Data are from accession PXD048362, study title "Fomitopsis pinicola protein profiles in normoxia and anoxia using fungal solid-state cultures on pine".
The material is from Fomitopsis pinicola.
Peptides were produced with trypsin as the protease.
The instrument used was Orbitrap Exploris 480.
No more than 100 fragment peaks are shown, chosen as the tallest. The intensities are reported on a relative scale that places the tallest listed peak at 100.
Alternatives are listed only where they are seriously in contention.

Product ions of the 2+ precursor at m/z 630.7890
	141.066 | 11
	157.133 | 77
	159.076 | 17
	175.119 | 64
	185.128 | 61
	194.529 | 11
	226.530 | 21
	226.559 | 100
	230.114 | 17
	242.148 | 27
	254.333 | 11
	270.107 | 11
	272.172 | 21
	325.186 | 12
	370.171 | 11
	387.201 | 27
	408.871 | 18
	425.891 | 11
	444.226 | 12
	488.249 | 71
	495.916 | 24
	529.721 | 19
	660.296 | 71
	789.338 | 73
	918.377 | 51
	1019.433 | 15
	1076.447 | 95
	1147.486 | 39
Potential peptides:
1. LAGTEEGDTPDR: 99%
Mass error: +0.4 ppm
Matched intensity: 76%
Bonds covered: 9 of 11
Observed mass: 1259.563 Da
Residues whose order the peaks leave open: G7-D8, P10-D11
Annotation: 141.066: int. GT-18, 157.133: a2, 159.076: int. GT, 175.119: y1, 185.128: b2, 230.114: int. AGT, 242.148: b3, 325.186: b4-18, 370.171: y3-17, 387.201: y3, 488.249: y4, 529.721: y10-18^2, 660.296: y6, 789.338: y7, 918.377: y8, 1019.433: y9, 1076.447: y10, 1147.486: y11